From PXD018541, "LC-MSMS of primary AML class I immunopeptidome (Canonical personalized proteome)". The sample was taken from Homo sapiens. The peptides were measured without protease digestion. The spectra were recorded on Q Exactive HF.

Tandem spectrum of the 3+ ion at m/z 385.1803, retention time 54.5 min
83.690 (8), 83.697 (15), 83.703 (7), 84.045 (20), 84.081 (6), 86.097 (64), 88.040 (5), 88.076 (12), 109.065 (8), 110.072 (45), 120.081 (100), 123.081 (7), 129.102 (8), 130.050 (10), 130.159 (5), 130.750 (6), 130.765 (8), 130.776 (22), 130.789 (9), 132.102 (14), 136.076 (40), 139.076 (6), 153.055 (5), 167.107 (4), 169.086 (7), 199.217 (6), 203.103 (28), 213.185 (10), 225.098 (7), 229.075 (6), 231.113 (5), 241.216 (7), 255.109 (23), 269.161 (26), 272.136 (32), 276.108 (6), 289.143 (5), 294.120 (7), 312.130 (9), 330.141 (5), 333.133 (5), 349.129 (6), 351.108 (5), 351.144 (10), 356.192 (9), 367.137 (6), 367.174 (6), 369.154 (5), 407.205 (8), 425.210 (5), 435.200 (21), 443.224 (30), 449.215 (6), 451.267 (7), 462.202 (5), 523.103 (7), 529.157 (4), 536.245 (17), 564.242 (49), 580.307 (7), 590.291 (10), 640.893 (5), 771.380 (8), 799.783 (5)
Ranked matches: {"DRYEFSSHI": "99%"}
Elemental formula: C51H72N14O17; Monoisotopic mass: 1152.5200 Da; Measured neutral mass: 1152.519 Da
Matched peaks: 84.045 imm. E-H2O | 86.097 imm. L/I | 88.040 a1 | 110.072 imm. H | 120.081 imm. F | 132.102 y1 | 136.076 imm. Y | 225.098 int SH | 255.109 b2-NH3 | 269.161 y2 | 272.136 b2 | 294.120 int SSH-H2O | 312.130 int SSH | 356.192 y3 | 407.205 a3 | 425.210 y4-H2O | 435.200 b3 | 443.224 y4 | 449.215 int RYE | 536.245 a4 | 564.242 b4 | 590.291 y5